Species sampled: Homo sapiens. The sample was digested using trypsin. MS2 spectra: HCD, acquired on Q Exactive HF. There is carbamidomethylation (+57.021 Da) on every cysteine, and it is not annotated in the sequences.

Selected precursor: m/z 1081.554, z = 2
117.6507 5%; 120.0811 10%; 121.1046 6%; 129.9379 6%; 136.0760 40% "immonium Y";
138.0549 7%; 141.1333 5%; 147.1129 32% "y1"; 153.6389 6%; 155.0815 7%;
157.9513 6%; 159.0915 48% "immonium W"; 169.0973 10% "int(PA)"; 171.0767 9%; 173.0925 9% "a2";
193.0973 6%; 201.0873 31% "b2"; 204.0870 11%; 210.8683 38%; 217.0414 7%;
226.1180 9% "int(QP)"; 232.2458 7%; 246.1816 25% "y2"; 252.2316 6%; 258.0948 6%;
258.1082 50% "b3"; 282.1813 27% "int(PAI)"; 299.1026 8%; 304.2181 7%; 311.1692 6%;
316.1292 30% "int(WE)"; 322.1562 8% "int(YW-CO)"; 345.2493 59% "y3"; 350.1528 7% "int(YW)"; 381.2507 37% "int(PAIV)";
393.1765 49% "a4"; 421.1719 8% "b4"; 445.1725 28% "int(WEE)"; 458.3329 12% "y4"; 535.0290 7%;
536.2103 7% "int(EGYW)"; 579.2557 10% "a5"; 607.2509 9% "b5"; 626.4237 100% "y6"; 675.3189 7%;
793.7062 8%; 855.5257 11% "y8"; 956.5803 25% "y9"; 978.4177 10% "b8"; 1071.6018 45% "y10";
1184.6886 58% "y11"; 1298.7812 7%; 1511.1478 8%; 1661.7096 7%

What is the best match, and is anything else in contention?
1) AEGYWEELLDTTQPAIVVK, probability 99%